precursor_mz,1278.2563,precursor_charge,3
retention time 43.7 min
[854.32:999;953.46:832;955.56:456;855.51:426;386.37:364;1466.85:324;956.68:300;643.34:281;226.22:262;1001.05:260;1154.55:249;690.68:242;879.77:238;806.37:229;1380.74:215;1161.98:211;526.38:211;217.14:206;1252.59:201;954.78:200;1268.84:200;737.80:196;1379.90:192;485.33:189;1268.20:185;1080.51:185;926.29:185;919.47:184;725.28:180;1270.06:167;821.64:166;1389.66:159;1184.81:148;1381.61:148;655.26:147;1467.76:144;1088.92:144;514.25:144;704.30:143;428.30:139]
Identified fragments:
- 226.22: b2-H2O
- 386.37: y3
- 428.30: b4
- 514.25: y4
- 643.34: b6
- 690.68: y12 2+
- 806.37: b7
- 854.32: y7
- 855.51: y7 isotope
- 953.46: b8
- 955.56: y8
- 956.68: y8 isotope
- 1088.92: y18 2+
- 1154.55: y10
- 1379.90: y12
- 1466.85: y13
- 1467.76: y13 isotope
Top candidate: RSPSSQYFPSNNYQQQQYYSPQAQTPDQQPNR [high]
Matched intensity: 57%; Cleavages seen: 12 of 31; Protein match: SLAIN motif-containing protein 1 (SLAIN1, Q8ND83); Protein positions: 363-394; Species: Homo sapiens; Neutral mass: 3831.747 Da; Residues the ladder does not order: R1-S4, S5-Q6, P9-Q14, Q15-Y19, P21-Q22, A23-Q24, P26-Q28, P30-R32

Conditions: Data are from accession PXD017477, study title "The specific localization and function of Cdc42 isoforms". The analysed material came from Homo sapiens. Conditions of this sample: strain: HEK; material: cell lysate; extract: GFP-Trap immunoprecipitation, on-bead trypsin/LysC digest; time: 2 days after transfection. Protein cleavage by trypsin. The instrument was Orbitrap Fusion, and the fragmentation method was HCD. Fragment masses are of low resolution, good to about 0.5 m/z.